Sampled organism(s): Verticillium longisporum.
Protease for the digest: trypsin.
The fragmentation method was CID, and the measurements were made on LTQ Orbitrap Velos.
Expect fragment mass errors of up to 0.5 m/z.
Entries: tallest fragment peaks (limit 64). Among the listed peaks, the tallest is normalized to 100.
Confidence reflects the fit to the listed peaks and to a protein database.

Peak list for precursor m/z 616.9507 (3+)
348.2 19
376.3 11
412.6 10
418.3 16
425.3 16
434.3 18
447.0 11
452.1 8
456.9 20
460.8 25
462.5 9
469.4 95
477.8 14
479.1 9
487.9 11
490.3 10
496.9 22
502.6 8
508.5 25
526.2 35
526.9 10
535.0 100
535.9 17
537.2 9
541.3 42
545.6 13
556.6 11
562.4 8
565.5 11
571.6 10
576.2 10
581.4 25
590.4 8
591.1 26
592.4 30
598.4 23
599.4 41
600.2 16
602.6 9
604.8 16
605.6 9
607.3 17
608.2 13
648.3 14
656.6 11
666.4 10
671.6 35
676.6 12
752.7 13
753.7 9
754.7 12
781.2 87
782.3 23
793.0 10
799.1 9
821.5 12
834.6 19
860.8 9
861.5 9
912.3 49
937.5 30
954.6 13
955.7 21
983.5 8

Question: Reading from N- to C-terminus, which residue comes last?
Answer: Tyrosine [Y].

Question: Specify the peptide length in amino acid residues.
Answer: Residues: 15.

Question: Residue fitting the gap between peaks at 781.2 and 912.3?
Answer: The gap amounts to 131.1; the matching residue is methionine (M) at residue mass 131.0.

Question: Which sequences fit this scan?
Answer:
  KHELPFNAMDEFHAY (near certain)

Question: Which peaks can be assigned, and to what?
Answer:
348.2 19 none
376.3 11 none
412.6 10 none
418.3 16 none
425.3 16 none
434.3 18 none
447.0 11 none
452.1 8 none
456.9 20 y7++
460.8 25 none
462.5 9 none
469.4 95 b8++
477.8 14 none
479.1 9 none
487.9 11 none
490.3 10 none
496.9 22 none
502.6 8 none
508.5 25 none
526.2 35 none
526.9 10 none
535.0 100 b9++
535.9 17 none
537.2 9 y4
541.3 42 none
545.6 13 none
556.6 11 none
562.4 8 none
565.5 11 none
571.6 10 none
576.2 10 none
581.4 25 none
590.4 8 none
591.1 26 none
592.4 30 b10++
598.4 23 none
599.4 41 none
600.2 16 none
602.6 9 none
604.8 16 none
605.6 9 none
607.3 17 none
608.2 13 none
648.3 14 none
656.6 11 none
666.4 10 y5
671.6 35 y11++
676.6 12 none
752.7 13 none
753.7 9 none
754.7 12 none
781.2 87 y6
782.3 23 y6 iso1
793.0 10 none
799.1 9 b13++
821.5 12 none
834.6 19 b14++
860.8 9 y14++
861.5 9 none
912.3 49 y7
937.5 30 b8
954.6 13 none
955.7 21 none
983.5 8 y8

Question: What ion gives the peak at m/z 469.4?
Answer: The signal at m/z 469.4 is annotated b8++: the first 8 residues (KHELPFNA), charge 2+.

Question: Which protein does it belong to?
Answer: GH16 domain-containing protein (BN1708_014524, A0A0G4LWE0), residues 381 to 395 (not unique: other genes encoding it, 5).

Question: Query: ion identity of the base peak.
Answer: The annotation at m/z 535.0 is b9++, which stands for the first 9 residues (KHELPFNAM), charge 2+.

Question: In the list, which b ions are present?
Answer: b8, b9, b10, b13 and b14.